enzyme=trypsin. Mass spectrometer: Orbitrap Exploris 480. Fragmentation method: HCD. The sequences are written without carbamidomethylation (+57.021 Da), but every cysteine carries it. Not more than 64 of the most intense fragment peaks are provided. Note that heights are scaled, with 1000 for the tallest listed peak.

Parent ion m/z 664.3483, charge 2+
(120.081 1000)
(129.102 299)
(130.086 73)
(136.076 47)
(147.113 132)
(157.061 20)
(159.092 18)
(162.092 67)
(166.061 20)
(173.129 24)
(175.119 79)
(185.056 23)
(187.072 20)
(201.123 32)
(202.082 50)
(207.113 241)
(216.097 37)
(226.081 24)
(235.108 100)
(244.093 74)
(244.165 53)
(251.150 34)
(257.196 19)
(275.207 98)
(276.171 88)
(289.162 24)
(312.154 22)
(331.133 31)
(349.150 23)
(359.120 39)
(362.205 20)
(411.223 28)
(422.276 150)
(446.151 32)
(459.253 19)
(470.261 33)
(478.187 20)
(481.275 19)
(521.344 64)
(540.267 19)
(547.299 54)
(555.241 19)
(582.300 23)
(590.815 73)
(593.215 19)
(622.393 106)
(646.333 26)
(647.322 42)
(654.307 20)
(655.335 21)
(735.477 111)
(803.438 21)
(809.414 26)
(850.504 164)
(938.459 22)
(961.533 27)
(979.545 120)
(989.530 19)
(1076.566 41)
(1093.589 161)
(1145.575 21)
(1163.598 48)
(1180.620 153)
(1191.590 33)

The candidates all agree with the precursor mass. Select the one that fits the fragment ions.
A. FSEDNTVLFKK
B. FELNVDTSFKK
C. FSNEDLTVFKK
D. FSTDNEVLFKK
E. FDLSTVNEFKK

Select C (FSNEDLTVFKK).

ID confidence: 0.99
Fragment annotation: imm. F (120.081), y1-H2O (129.102), a2 (207.113), y7 (850.504), y9 (1093.589), y10 (1180.620), y3 (422.276), y1 (147.113), y8 (979.545), y6 (735.477), y5 (622.393), b2 (235.108), y2 (275.207), int. FK (276.171), int. NE (244.093), y10(2+) (590.815), y1-NH3 (130.086), y4 (521.344), y9(2+) (547.299), int. SN (202.082), y10-NH3 (1163.598), y9-NH3 (1076.566), int. NED (359.120), int. NE-CO (216.097), int. TV (201.123), int. SNED (446.151), y8-H2O (961.533), int. TV-CO (173.129), int. NE-H2O (226.081), b3 (349.150), b5 (593.215), y8-H2O(2+) (481.275), y2-H2O (257.196)